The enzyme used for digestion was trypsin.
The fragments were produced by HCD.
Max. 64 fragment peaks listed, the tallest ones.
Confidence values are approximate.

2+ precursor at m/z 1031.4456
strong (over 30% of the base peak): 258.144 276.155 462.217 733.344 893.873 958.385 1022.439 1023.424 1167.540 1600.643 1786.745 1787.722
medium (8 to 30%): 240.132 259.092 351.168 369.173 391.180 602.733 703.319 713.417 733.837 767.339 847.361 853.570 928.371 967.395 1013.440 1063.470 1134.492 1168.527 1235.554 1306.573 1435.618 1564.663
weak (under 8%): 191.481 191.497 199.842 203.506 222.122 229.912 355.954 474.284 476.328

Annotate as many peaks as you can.
276.155 is y2 +EK, 391.180 is y3 +D, 462.217 is y4 +A, 1063.470 is y9, 1134.492 is y10 +A, 1235.554 is y11 +T, 1306.573 is y12 +A, 1435.618 is y13 +E, 1564.663 is y14 +E, 847.361 is y15++ +E, 240.132 is b2 +[-17.0265]-QK, 369.173 is b3 +E, 928.371 is b8, 1600.643 is b14, 1786.745 is b16 +AD, 893.873 is b16++, 958.385 is b17++ +E, 258.144 is y2-H2O, 967.395 is y17-NH3++, 222.122 is b2-H2O, 351.168 is b3-H2O, 1022.439 is parent-H2O++, 259.092 is internal-EE

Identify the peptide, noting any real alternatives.
[-17.0265]-QKEEEEATASERNDADEK, 0.99

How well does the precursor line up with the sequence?
Theoretical m/z = 1031.4458, thus error = -0.2 ppm.